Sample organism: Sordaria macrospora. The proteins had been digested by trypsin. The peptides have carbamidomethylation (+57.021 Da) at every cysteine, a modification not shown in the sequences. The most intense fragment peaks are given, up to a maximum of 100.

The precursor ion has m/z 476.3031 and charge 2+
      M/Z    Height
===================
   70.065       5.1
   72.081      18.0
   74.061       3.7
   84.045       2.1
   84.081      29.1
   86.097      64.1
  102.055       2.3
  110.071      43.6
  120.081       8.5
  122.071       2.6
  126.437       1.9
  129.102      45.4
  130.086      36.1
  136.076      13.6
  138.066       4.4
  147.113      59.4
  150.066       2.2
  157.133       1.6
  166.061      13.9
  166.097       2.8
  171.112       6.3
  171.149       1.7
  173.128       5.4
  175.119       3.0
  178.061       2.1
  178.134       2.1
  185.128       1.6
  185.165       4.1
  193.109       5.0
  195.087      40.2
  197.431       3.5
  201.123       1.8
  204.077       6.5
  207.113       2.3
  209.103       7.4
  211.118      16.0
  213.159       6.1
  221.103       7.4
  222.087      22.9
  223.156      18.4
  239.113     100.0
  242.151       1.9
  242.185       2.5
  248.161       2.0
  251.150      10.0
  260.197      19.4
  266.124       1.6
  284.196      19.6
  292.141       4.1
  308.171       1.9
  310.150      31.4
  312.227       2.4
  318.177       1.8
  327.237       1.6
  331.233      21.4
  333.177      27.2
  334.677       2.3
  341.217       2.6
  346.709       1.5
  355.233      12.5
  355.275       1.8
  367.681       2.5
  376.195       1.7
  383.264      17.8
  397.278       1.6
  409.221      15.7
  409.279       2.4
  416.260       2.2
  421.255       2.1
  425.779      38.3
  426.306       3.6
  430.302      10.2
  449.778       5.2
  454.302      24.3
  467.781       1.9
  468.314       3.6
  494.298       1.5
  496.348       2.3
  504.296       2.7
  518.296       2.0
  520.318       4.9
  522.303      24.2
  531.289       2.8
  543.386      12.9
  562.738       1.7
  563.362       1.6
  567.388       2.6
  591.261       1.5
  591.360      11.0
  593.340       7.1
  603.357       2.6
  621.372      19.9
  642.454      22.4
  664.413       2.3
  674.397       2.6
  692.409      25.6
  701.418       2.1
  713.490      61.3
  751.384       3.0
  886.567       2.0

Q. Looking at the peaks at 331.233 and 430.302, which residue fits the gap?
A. Gap: 99.069 | Match: valine (V) | Residue mass: 99.068

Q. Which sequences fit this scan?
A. THAVLVAIK
Estimated confidence: 99%

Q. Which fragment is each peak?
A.
ion	m/z
Imm-V	72.08
a1+	74.06
Imm-K-NH3	84.08
Imm-L/I	86.10
Imm-H	110.07
y1-H2O+	129.10
y1-NH3+	130.09
y1+	147.11
int(AI-CO)	157.13
int(AV)	171.11
int(AI)	185.13
int(VL-CO)	185.17
int(HA)	209.10
a2+	211.12
int(VL)	213.16
b2-H2O+	221.10
b2+	239.11
y2-H2O+	242.19
y2+	260.20
int(AVL)	284.20
b3-H2O+	292.14
int(HAV)	308.17
b3+	310.15
int(VLV)	312.23
y3+	331.23
b7++	346.71
int(AVLV)	383.26
int(LVAI)	397.28
b4+	409.22
int(HAVL)	421.26
y8++	425.78
y4+	430.30
b5-H2O+	504.30
b5+	522.30
y5+	543.39
b6-H2O+	603.36
b6+	621.37
y6+	642.45
a7+	664.41
b7-H2O+	674.40
b7+	692.41
y7+	713.49

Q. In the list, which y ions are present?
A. y1, y2, y3, y4, y5, y6, y7 and y8.

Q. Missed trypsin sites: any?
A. None.